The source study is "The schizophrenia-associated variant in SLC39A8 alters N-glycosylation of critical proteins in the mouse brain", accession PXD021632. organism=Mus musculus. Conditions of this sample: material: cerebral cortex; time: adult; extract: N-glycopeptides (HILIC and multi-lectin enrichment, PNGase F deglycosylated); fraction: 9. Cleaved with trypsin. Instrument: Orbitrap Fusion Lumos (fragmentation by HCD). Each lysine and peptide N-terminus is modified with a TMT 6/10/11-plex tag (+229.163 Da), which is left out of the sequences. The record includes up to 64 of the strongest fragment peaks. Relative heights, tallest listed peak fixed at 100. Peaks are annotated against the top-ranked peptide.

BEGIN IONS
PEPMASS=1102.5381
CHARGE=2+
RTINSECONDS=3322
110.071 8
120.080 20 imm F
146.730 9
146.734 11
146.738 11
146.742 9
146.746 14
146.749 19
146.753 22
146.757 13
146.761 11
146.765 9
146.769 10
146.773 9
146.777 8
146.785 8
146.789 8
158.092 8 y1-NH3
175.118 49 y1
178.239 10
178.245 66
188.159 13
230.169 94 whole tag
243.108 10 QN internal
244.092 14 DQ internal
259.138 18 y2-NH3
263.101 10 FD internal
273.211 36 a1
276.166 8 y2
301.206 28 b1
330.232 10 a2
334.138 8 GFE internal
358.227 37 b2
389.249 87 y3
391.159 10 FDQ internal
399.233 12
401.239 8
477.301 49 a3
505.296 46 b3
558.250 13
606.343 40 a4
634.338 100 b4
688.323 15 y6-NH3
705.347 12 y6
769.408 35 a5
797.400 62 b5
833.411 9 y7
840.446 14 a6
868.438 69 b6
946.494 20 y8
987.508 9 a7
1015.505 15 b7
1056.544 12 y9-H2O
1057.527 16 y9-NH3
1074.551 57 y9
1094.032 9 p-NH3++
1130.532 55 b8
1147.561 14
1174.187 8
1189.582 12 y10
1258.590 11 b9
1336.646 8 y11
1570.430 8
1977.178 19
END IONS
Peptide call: AGFEYAFDQLQNSN[Deamidated]ITR
Confidence: 95%
Mods: deamidation on N14 | Error: -6.0 ppm | Bonds covered: 14 of 16 | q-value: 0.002 | Observed mass: 2203.062 Da